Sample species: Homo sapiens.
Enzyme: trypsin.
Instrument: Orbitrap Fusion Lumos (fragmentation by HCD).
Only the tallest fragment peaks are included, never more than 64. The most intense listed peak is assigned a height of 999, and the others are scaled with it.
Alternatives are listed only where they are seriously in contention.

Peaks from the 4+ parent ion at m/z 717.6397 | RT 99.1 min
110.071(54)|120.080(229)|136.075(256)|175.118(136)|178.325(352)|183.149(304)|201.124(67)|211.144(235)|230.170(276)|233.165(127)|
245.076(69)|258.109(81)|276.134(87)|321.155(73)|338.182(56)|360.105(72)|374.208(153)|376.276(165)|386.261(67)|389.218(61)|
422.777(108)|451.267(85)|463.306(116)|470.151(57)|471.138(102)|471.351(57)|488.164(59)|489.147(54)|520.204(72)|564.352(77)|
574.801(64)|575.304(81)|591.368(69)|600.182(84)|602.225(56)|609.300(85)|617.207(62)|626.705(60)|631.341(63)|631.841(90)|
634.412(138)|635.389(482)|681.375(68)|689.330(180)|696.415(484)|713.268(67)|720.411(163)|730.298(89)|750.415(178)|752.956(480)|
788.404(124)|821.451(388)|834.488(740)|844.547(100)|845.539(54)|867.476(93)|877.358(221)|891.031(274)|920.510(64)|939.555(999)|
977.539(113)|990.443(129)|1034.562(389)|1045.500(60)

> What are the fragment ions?
939.56 y15^2+, 834.49 y13^2+, 696.42 y11^2+, 635.39 y5, 752.96 y12^2+, 1034.56 y10, 821.45 y7, 183.15 internal IP-28, 230.17 tag ion, 891.03 y14^2+, 136.08 Imm-Y, 211.14 internal IP, 120.08 Imm-F, 877.36 b7, 750.42 y6, 374.21 internal PLY, 634.41 internal YLK(tmt), 175.12 y1, 990.44 b8, 233.17 a2, 977.54 y9, 844.55 internal PLYLK(tmt), 730.30 b6-18, 276.13 internal FQ, 451.27 y3, 258.11 internal QE, 564.35 y4, 321.16 y2-17, 360.11 internal EDD, 520.20 internal FQED, 245.08 internal ED, 389.22 b3, 626.71 y15^3+, 488.16 internal QEDD, 471.35 internal LK(tmt), 338.18 y2, 489.15 internal EDDE

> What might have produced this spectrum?
LFQEDDEIPLYLK(tmt)GGVADALLYR - firm

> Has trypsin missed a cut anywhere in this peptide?
The number of missed sites is 1: after K13.

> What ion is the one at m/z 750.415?
The peak at m/z 750.415 is assigned to y6, which represents the last 6 residues (DALLYR), charge 1+.

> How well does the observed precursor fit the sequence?
Using the theoretical m/z of 717.6403, one obtains an error of -0.8 ppm.